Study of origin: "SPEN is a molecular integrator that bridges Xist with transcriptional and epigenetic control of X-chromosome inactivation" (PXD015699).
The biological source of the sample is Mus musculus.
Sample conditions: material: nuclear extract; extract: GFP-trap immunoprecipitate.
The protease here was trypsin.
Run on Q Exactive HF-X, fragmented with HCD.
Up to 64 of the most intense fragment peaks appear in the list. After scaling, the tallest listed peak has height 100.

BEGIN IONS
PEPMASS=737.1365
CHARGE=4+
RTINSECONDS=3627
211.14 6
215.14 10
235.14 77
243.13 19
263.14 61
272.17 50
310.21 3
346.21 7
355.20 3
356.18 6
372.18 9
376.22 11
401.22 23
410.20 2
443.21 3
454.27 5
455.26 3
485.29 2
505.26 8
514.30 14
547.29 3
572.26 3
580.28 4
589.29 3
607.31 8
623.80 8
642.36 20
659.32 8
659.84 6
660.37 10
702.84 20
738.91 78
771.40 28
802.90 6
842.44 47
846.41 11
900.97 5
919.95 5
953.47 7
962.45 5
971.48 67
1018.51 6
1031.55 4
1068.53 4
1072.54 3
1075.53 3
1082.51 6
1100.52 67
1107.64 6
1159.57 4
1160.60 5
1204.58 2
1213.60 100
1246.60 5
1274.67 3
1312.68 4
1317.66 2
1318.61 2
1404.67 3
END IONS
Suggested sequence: GSPLVLKDPSLFSSLSASSTSSHGSAVAQK, probability 0.99
Modified residues: none | Chemical formula: C127H209N35O45 | Calculated mass: 2944.5142 Da | Mass error: +0.9 ppm | Matched intensity: 22% | Bond coverage: 14 of 29 | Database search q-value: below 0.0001 | Protein match: Ankyrin repeat domain-containing protein 11 (Ankrd11, E9Q4F7) | Protein positions: 504-533 | Species: Mus musculus | Order taken from the database: G1-L4, L6-D8, P9-L11, S14-L15, S21-H23, G24-V27, A28-K30
Labelled peaks: 346.21: y3; 660.37: y7; 971.48: y10; 1072.54: y11; 1159.57: y12; 1246.60: y13; 623.80: y13++; 659.32: y14++; 1404.67: y15; 702.84: y15++; 802.90: y17++; 846.41: y18++; 919.95: y19++; 1068.53: y22++; 355.20: b4; 454.27: b5; 1107.64: b11; 642.36: y7-H2O; 310.21: internal PLV